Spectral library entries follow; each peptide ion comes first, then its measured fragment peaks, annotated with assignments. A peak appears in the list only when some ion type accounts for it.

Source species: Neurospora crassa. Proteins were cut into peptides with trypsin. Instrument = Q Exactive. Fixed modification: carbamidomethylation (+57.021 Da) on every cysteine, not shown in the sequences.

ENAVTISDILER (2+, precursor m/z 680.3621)
102.0560	10	a1
143.1180	10	internal AV-CO
158.0930	4	y1-NH3
171.1130	11	internal AV
173.1290	27	internal VT-CO
175.1200	52	y1
186.0880	17	internal NA
187.1450	13	internal TI-CO
201.1240	19	internal VT
215.1390	5	internal TI
216.0980	5	a2
226.0830	42	b2-H2O
244.0930	40	b2
297.1200	45	b3-H2O
304.1620	5	y2
315.1320	45	b3
530.3320	50	y4
645.3560	5	y5
732.3900	44	y6
845.4730	28	y7
946.5230	100	y8
1045.5920	23	y9
Estimated probability: 99%

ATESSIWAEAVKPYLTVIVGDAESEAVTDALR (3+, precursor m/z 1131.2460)
159.0920	21	imm. W
173.0930	15	b2
175.1200	46	y1
185.1660	15	internal VI-CO
201.0870	18	internal AE
201.1240	15	internal SI
213.1590	16	internal VI
233.1290	18	internal PY-CO
254.1510	12	internal AVT-H2O
261.1240	31	internal PY
272.1240	21	internal AEA
272.1600	9	internal AVT
284.1260	17	b3-H2O
288.1180	11	internal AES
288.2040	16	y2
318.1300	12	internal TES
359.2410	83	y3
371.1960	9	internal AEAV
374.2080	25	internal PYL
387.1670	9	internal WAE
389.1680	10	b4
457.2440	39	y4-NH3
458.1910	27	b5-H2O
474.2690	36	y4
502.3030	13	internal KPYL
571.2710	33	b6-H2O
575.3170	80	y5
589.2830	12	b6
674.3880	42	y6
745.4250	67	y7
757.3470	12	b7-H2O
775.3610	14	b7
828.3860	11	b8-H2O
846.4010	13	b8
874.4660	38	y8
961.4970	86	y9
975.4370	10	b9
1028.4630	9	b10-H2O
1046.4821	14	b10
1072.5320	9	y10-H2O
1090.5400	58	y10
1145.5520	13	b11
1161.5750	52	y11
1276.6100	34	y12
1315.6080	9	y13-H2O
1333.6270	100	y13
1432.6970	36	y14
1545.7700	16	y15
1546.7780	17	y15 13C
Estimated probability: 99%

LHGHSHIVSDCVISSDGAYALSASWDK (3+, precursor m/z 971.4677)
110.0720	44	imm. H
129.1030	57	y1-H2O
133.0430	14	imm. C(cam)
136.0760	93	imm. Y
147.1130	41	y1
159.0920	14	imm. W
251.1510	64	b2
262.1400	29	y2
363.0980	16	internal SDC
391.7070	28	b7^2
441.2390	32	b8^2
448.2170	14	y3
535.2480	35	y4
542.2720	64	b10^2
606.2890	32	y5
622.2880	100	b11^2
669.3190	14	b6
671.8180	39	b12^2
693.3220	56	y6
782.4050	38	b7
806.3950	32	y7
877.4510	57	y8
881.4640	28	b8
1040.4930	42	y9
1083.5430	22	b10
1168.5439	17	y11
1457.6580	14	y14
Estimated probability: 90%

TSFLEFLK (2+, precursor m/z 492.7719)
102.0560	3	imm. E
120.0810	100	imm. F
129.1030	37	y1-H2O
130.0870	10	y1-NH3
147.1130	16	y1
161.0920	23	a2
189.0870	8	b2
242.1870	5	y2-H2O
260.1970	7	y2
318.1450	3	b3-H2O
372.1900	3	internal FLE-H2O
390.2040	17	internal FLE
407.2670	10	y3
536.3070	7	y4
649.3970	10	y5
796.4640	6	y6
Estimated probability: 99%

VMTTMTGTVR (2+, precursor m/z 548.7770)
104.0530	31	imm. M
112.0870	13	imm. R-NH3
158.0920	24	y1-NH3
173.1290	22	internal TV-CO
175.1200	100	y1
201.1240	10	internal TV
203.1220	79	a2
205.1010	11	internal MT-CO
231.1170	30	b2
233.0960	13	internal MT
257.1610	9	y2-NH3
274.1880	78	y2
432.2580	17	y4
533.3060	52	y5
664.3440	41	y6
748.3660	12	y7-NH3
765.3940	53	y7
866.4420	86	y8
997.4850	11	y9
Estimated probability: 99%